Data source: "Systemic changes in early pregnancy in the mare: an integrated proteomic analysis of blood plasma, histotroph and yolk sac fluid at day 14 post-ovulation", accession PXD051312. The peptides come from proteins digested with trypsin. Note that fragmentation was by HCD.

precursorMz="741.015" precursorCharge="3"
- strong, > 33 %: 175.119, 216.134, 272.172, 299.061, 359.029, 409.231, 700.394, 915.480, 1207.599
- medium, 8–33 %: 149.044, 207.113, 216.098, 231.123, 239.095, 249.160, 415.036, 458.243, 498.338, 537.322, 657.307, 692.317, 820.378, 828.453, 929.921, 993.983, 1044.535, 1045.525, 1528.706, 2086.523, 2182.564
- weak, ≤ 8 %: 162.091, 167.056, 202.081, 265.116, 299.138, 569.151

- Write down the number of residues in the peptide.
  Number of residues: 18.

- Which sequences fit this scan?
  1. FSKSNEGTYYESQYKHPR (99%)

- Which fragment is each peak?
    175.119 y1
  202.081 internal SN
  207.113 a2
  216.098 internal SQ
  216.134 internal SK
  265.116 internal TY
  272.172 y2
  409.231 y3
  458.243 y7^2+
  537.322 y4
  700.394 y5
  820.378 y13-H2O^2+
  828.453 y6
  915.480 y7
  929.921 y15^2+
  993.983 y16^2+
  1044.535 y8
  1207.599 y9
  1528.706 y12

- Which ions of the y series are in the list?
  y1, y2, y3, y4, y5, y6, y7, y8, y9, y12, y15 and y16.

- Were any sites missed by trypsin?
  It contains 2, located after K3 and K15.

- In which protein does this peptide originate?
  Ceruloplasmin (CP, F6PQ46), residues 481 to 498.